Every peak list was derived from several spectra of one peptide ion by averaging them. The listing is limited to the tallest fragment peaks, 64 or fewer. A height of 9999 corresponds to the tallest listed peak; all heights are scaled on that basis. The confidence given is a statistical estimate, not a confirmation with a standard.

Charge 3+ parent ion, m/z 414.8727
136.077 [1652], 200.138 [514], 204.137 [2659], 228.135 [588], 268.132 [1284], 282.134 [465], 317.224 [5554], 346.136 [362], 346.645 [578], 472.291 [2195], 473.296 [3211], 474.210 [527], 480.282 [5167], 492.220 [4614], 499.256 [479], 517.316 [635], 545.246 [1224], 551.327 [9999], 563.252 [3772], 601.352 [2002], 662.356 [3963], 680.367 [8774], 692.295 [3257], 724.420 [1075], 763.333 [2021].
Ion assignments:
y5 551.33
y6 680.37
y3 317.22
y4 480.28
b4 492.22
y6-H2O 662.36
b5 563.25
b6 692.30
y2 204.14
b7 763.33
Y immonium 136.08
b5-H2O 545.25
b6 2+ 346.65
b4-H2O 474.21
b5-CH4SO 499.26
b5 2+ 282.13
Proposed sequence: M(+15.99)KDTAEAYLGK (prob. 99%)
Chemical formula: C53H87N13O19S | Calculated monoisotopic mass: 1241.5962 Da | Matched intensity: 82% | Backbone bonds with an ion: 6 of 10

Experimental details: The sample derives from Zea mays. Fragmented using CID.